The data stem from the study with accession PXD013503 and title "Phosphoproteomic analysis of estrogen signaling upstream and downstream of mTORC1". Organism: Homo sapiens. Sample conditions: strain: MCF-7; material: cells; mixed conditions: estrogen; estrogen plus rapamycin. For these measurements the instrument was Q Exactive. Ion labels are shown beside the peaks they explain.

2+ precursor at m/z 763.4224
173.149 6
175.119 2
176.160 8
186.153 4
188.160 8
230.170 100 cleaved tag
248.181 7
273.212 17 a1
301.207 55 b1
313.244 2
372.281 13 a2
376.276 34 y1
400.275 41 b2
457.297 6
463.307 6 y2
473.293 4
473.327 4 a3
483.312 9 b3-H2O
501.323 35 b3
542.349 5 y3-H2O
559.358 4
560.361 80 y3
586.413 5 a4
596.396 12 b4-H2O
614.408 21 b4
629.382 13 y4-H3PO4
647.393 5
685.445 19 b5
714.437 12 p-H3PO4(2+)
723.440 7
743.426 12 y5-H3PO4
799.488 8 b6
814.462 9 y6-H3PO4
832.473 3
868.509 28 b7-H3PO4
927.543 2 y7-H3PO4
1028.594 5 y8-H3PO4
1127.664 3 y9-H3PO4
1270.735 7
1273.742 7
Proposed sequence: (tmt)-AVTIANS(ph)PSK(tmt)
Estimated probability: 0.99
Chemical formula: C58[13C]8H115N14[15N]2O22P | Calculated monoisotopic mass: 1524.8319 Da | Precursor mass error: -1.1 ppm | Matched intensity: 87% | Source protein: Serum response factor-binding protein 1 (SRFBP1, Q8NEF9) | Location: 197-206 | Taxon: Homo sapiens | Measured neutral mass: 1524.830 Da | Order not fixed by the main ion series: none